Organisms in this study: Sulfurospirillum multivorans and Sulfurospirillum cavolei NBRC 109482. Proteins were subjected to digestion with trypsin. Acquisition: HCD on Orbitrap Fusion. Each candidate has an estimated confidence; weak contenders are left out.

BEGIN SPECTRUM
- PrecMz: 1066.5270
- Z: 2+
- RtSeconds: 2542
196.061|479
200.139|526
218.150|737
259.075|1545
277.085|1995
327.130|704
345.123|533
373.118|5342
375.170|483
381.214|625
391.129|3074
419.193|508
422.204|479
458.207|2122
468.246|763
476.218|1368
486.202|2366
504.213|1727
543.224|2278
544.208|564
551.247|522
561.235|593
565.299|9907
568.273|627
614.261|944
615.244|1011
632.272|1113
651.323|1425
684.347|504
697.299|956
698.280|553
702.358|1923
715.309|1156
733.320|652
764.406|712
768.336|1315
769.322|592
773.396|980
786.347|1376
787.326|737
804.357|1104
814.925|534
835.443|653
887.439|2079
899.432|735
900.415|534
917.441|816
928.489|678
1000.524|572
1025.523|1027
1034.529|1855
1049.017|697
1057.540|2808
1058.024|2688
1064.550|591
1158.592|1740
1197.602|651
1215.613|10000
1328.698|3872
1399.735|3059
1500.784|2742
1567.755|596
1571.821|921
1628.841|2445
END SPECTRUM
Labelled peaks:
218.150  y2 +AK
381.214  y3 +Y
468.246  y4 +S
565.299  y5 +P
702.358  y6 +H
773.396  y7 +A
887.439  y8 +N
1000.524  y9 +I
1057.540  y10 +G
1158.592  y11 +T
1215.613  y12 +G
1328.698  y13 +I
1399.735  y14 +A
1500.784  y15 +T
1571.821  y16 +A
1628.841  y17 +G
814.925  y17 2+
928.489  y19 2+ +NL
277.085  b2 +EM[Oxidation]
391.129  b3 +N
504.213  b4 +L
561.235  b5 +G
632.272  b6 +A
733.320  b7 +T
804.357  b8 +A
917.441  b9 +I
1567.755  b16
200.139  y2-H2O
684.347  y6-H2O
1197.602  y12-H2O
259.075  b2-H2O
327.130  b3-CH4SO
373.118  b3-H2O
486.202  b4-H2O
543.224  b5-H2O
544.208  b5-NH3
568.273  b6-CH4SO
614.261  b6-H2O
615.244  b6-NH3
715.309  b7-H2O
786.347  b8-H2O
787.326  b8-NH3
899.432  b9-H2O
900.415  b9-NH3
476.218  a4
1034.529  prec-CH4SO 2+
1058.024  prec-NH3 2+
375.170  M[Oxidation]NL internal
419.193  PSYA internal
Peptide: EM[Oxidation]NLGATAIGTGINAHPSYAK (prob. 99%)
Formula: C91H146N26O31S
Monoisotopic mass: 2131.0368 Da
Mass error: +1.2 ppm
Intensity explained: 87%
Bonds covered: 18 of 20
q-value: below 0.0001
Protein match: Aspartate ammonia-lyase (aspA2, A0AA86E0R0)
Position in protein: 224-244